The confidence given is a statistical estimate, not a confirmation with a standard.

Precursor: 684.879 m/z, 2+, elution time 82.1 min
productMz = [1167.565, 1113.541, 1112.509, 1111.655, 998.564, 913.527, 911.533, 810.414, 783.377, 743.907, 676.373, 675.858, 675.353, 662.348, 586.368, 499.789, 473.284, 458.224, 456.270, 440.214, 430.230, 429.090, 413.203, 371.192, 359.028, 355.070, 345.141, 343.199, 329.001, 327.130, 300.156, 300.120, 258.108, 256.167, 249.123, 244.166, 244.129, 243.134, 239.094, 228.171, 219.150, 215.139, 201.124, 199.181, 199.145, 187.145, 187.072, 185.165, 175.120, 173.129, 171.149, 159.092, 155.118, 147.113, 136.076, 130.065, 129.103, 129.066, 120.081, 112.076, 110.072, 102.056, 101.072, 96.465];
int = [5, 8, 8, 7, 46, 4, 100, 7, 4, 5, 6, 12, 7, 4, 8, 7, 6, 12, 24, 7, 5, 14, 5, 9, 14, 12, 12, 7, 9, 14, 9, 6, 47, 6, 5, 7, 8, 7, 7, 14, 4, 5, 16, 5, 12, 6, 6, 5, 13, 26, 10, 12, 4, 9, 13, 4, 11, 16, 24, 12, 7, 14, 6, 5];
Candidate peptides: {"AGELSPEVLNALR": 0.99}
Calculated mass: 1367.7409 Da
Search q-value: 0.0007
Precursor neutral mass: 1367.743 Da
Residues the ladder does not order: A1-G2, P6-V8, N10-L12
Matched peaks: {"911.533": "y8+", "258.108": "b3+", "998.564": "y9+", "173.129": "int LS-CO", "456.270": "y8++", "129.066": "b2+", "201.124": "int LS", "102.056": "E immonium", "175.120": "y1+", "458.224": "b5+", "300.156": "int GEL", "371.192": "b4+", "586.368": "y5+", "440.214": "b5-H2O+", "1111.655": "y10+", "499.789": "y9++", "343.199": "a4+", "243.134": "int EL", "473.284": "y4+", "101.072": "a2+", "676.373": "prec-NH3++", "187.072": "int GE", "413.203": "int SPEV", "430.230": "a5+", "215.139": "int EL-CO"}

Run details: The study's record names Caenorhabditis briggsae and Pristionchus pacificus. The study tests whether the nematode GTSF-1 binds the RNA-dependent RNA polymerase RRF-3, rather than PIWI, across nematode species, and maps the binding domain. Immunoprecipitation with mass spectrometry of GTSF-1 from gravid adult lysates of C. briggsae and P. pacificus was compared with rabbit IgG control pull-downs or gtsf-1 deletion animals, with 4 biological replicates. Gravid adult lysate immunoprecipitation; short SDS-PAGE run, in-gel trypsin digestion, StageTip desalting; nano-LC C18 94 min gradient on Q Exactive Plus, top 10 data-dependent acquisition, label-free quantification with MaxQuant. Experimental condition: material: whole animals (gravid adults); genotype: wild type; treatment: IgG control (rabbit IgG); time: adult; extract: immunoprecipitation. The enzyme used for digestion was trypsin. Recorded with HCD fragmentation (instrument: Q Exactive Plus).